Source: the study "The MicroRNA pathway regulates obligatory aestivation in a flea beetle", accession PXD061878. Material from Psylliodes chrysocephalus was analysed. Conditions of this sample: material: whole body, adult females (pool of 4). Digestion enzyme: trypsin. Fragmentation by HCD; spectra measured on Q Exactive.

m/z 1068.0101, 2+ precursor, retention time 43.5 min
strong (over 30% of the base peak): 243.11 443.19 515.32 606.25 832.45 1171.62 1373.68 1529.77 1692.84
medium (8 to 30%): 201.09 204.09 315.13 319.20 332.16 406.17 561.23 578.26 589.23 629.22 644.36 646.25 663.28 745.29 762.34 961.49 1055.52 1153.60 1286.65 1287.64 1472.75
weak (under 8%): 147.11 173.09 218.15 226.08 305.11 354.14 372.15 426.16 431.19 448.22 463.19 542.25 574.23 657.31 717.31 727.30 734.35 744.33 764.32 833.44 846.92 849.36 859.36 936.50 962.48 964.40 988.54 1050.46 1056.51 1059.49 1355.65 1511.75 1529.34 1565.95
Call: AENQYGVSDPLESTEPVTAK (secure)
Modified residues: none; Elemental formula: C91H143N23O36; Monoisotopic mass: 2134.0066 Da; Share of listed intensity explained: 82%; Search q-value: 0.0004; Protein: non-specific serine/threonine protein kinase (PSYICH_LOCUS4557, A0A9P0CR31); Protein's organism: Psylliodes chrysocephalus; Order not shown by the fragments: A1-E2, P10-L11, S13-T14, P16-V17
What each peak is: y1 +K (147.11), y2 +A (218.15), y3 +T (319.20), y5 +PV (515.32), y6 +E (644.36), y8 +ST (832.45), y9 +E (961.49), y11 +PL (1171.62), y12 +D (1286.65), y13 +S (1373.68), y14 +V (1472.75), y15 +G (1529.77), y16 +Y (1692.84), y16++ (846.92), b2 +AE (201.09), b3 +N (315.13), b4 +Q (443.19), b5 +Y (606.25), b6 +G (663.28), b7 +V (762.34), b8 +S (849.36), b9 +D (964.40), y11-H2O (1153.60), y13-H2O (1355.65), y15-H2O (1511.75), b4-NH3 (426.16), b5-NH3 (589.23), b6-NH3 (646.25), b7-H2O (744.33), a2 (173.09), a5 (578.26), a7 (734.35), p-NH3++ (1059.49), int(NQ) (243.11), int(ENQ-H2O) (354.14), int(ENQ) (372.15), int(NQY) (406.17), int(QYGV) (448.22), int(NQYG) (463.19), int(PLESTE) (657.31)